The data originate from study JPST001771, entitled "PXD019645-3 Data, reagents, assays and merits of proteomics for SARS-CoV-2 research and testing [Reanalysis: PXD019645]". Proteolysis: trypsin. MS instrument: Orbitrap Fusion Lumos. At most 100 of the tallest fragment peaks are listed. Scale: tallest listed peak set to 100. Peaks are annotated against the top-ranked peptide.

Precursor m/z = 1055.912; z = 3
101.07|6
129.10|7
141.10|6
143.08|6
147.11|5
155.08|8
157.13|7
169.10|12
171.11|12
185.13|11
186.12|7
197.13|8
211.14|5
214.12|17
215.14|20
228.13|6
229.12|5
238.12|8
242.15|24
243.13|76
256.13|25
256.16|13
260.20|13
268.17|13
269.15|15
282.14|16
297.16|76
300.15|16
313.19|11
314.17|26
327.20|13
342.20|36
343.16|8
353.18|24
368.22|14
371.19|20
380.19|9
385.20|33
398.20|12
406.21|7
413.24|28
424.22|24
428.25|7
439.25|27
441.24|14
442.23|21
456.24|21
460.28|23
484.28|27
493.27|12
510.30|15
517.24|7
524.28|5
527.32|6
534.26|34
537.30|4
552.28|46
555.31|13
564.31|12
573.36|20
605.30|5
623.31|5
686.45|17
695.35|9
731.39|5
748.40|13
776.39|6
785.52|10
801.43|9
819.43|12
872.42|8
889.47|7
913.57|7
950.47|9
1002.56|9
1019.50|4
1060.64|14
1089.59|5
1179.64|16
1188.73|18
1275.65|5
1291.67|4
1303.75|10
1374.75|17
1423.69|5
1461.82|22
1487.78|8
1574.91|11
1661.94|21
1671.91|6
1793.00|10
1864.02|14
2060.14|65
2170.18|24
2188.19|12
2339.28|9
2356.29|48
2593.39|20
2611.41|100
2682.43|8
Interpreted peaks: 147.11 (y1 +K); 260.20 (y2 +L); 460.28 (y4 +AE); 573.36 (y5 +L); 686.45 (y6 +L); 785.52 (y7 +V); 913.57 (y8 +Q); 1060.64 (y9 +F); 1188.73 (y10 +K); 1303.75 (y11 +D); 1461.82 (y13 +SA); 1574.91 (y14 +L); 1661.94 (y15 +S); 1793.00 (y16 +M); 1864.02 (y17 +A); 2060.14 (y19 +PV); 2188.19 (y20 +Q); 2356.29 (y22 +PA); 2611.41 (y25 +PGT); 2682.43 (y26 +A); 243.13 (b2 +LE); 342.20 (b3 +V); 413.24 (b4 +A); 484.28 (b5 +A); 555.31 (b6 +A); 129.10 (y1-H2O); 2170.18 (y20-H2O); 2339.28 (y22-NH3); 537.30 (b6-H2O); 889.47 (b10-H2O); 215.14 (a2); 527.32 (a6); 141.10 (internal AP-CO); 143.08 (internal AA); 155.08 (internal PG); 157.13 (internal LA-CO); 169.10 (internal AP); 171.11 (internal VA); 185.13 (internal LA); 197.13 (internal PV); 214.12 (internal AAA); 228.13 (internal QV); 229.12 (internal EV); 238.12 (internal PGT-H2O); 242.15 (internal VAA); 256.13 (internal PGT); 268.17 (internal PVA); 282.14 (internal EVA-H2O); 297.16 (internal PAQ); 300.15 (internal EVA); 313.19 (internal VAAA); 314.17 (internal LAE); 353.18 (internal PGTP); 398.20 (internal TPAQ); 424.22 (internal PGTPA); 493.27 (internal PAQPV); 552.28 (internal PGTPAQ); 564.31 (internal PAQPVA); 101.07 (imm(Q))
Peptide candidates:
1) LEVAAAPGTPAQPVAMSLSADKFQVLLAELK (prob. 99%)
Elemental formula: C143H237N35O43S; Theoretical neutral mass: 3164.7155 Da; Matched intensity: 71%; Neutral mass: 3164.714 Da; Residues whose order the peaks leave open: L1-E2, P7-T9, P10-A11, P13-V14, S19-A20, A28-E29